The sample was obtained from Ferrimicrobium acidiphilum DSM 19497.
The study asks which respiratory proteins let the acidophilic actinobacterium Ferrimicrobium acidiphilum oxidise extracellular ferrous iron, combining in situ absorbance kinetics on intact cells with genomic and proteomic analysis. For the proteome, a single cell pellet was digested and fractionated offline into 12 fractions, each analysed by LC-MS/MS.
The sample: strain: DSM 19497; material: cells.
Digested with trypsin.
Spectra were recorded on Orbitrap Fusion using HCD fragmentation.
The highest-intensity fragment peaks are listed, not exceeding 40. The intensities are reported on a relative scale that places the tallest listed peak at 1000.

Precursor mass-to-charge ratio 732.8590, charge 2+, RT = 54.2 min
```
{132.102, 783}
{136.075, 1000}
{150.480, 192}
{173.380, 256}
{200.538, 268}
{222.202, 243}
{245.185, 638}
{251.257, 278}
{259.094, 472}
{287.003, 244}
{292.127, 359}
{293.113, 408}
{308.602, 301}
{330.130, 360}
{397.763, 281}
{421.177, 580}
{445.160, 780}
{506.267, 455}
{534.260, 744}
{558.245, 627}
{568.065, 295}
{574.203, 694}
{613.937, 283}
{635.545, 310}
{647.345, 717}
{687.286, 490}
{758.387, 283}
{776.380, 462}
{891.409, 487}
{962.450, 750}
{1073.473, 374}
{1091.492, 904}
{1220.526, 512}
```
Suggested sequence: GAYELLEDAEEIL
Certainty: very strong
Close rivals: nothing close
Mods: none
Formula: C65H101N13O25
Calculated monoisotopic mass: 1463.7032 Da
Matched intensity: 65%
Bond coverage: 10 of 12
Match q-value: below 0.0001
Species: Ferrimicrobium acidiphilum
Precursor neutral mass: 1463.703 Da
Specificity: one end was not made by the enzyme
Stretches of unproven order: G1-Y3
Fragment assignments:
132.102: y1
136.075: imm. Y
245.185: y2
259.094: EE internal
292.127: b3
293.113: YE internal
330.130: AEE internal
421.177: b4
445.160: EDAE internal
534.260: b5
647.345: b6
776.380: b7
891.409: b8
962.450: b9
1073.473: b10-H2O
1091.492: b10
1220.526: b11